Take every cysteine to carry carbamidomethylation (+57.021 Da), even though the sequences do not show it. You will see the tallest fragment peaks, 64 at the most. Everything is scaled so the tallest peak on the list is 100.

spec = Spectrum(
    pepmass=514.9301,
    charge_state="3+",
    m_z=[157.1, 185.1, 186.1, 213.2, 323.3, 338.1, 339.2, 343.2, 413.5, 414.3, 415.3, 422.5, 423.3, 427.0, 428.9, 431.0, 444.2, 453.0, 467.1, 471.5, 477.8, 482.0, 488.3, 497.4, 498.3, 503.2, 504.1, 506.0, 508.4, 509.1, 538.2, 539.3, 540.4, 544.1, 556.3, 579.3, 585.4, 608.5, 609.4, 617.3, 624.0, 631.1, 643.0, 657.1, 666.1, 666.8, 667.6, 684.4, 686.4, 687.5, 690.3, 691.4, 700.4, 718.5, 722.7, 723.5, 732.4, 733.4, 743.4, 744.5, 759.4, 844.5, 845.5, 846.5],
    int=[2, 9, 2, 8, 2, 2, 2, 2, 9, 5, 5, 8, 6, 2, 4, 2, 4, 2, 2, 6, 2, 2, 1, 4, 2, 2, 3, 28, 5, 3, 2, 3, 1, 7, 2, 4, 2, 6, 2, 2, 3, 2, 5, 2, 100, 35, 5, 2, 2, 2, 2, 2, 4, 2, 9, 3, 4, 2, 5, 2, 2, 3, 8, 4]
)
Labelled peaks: 508.4 y10++ | 608.5 y12++ | 666.1 y13++ | 722.7 y14++ | 213.2 b2 | 185.1 a2
Sequences that fit:
  VLDEAEVAAGRAEGR, 99%
PTMs: none; Formula: C63H107N21O24; Calculated monoisotopic mass: 1541.7798 Da; Precursor error: -7.3 ppm; Backbone bonds with an ion: 4 of 14; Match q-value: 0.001; Protein match: NADPH:adrenodoxin oxidoreductase, mitochondrial (CHLRE_13g562550v5, A0A2K3CZ17); Observed mass: 1541.768 Da; Order taken from the database: E4-A5, E6-R15

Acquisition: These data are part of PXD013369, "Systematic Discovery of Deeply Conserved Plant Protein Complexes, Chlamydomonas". Derived from Chlamydomonas reinhardtii. Sample conditions: run type: fraction series; strain: UTEX 2337 (cell wall-less); material: whole cells; extract: nuclear extract (CelLytic PN kit); method: size exclusion fractionation (BioSep-SEC-s4000), Orbitrap Fusion; fraction: 34. Digest: trypsin. Fragment m/z values are accurate only to about 0.5.